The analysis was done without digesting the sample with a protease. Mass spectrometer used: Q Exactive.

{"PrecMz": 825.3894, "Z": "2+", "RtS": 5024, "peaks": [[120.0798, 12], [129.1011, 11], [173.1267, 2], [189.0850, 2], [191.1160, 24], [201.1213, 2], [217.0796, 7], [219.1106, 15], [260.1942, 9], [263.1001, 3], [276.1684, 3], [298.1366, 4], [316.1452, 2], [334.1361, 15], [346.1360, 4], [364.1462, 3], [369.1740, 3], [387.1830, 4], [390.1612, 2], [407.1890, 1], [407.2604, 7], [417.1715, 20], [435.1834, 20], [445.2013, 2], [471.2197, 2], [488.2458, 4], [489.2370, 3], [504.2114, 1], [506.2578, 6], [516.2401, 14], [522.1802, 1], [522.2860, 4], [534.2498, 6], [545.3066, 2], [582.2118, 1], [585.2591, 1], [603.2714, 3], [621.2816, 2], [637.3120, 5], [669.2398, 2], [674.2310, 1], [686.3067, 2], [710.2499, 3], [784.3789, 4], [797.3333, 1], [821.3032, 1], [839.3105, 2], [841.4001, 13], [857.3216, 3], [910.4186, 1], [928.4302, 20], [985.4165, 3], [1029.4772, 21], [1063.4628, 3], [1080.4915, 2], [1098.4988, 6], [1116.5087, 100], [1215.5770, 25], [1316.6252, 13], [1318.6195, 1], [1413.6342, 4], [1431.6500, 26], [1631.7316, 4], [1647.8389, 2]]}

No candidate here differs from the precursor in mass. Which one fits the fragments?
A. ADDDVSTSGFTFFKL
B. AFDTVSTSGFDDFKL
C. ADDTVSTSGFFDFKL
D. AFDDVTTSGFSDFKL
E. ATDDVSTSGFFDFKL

Which one? B, AFDTVSTSGFDDFKL.

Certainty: near certain
Explained peaks: immonium F at 120.0798, internal TV-CO at 173.1267, internal ST at 189.0850, a2 at 191.1160, internal TV at 201.1213, internal DT at 217.0796, b2 at 219.1106, y2 at 260.1942, internal FD at 263.1001, internal FK at 276.1684, internal DTV-H2O at 298.1366, internal DTV at 316.1452, b3 at 334.1361, internal FDT-H2O at 346.1360, internal FDT at 364.1462, a4 at 407.1890, y3 at 407.2604, b4-H2O at 417.1715, b4 at 435.1834, a5 at 506.2578, b5-H2O at 516.2401, y4 at 522.2860, b5 at 534.2498, b6-H2O at 603.2714, b6 at 621.2816, y5 at 637.3120, y6 at 784.3789, y7 at 841.4001, y8-H2O at 910.4186, y8 at 928.4302, y9 at 1029.4772, y10-H2O at 1098.4988, y10 at 1116.5087, y11 at 1215.5770, y12 at 1316.6252, y13-H2O at 1413.6342, y13 at 1431.6500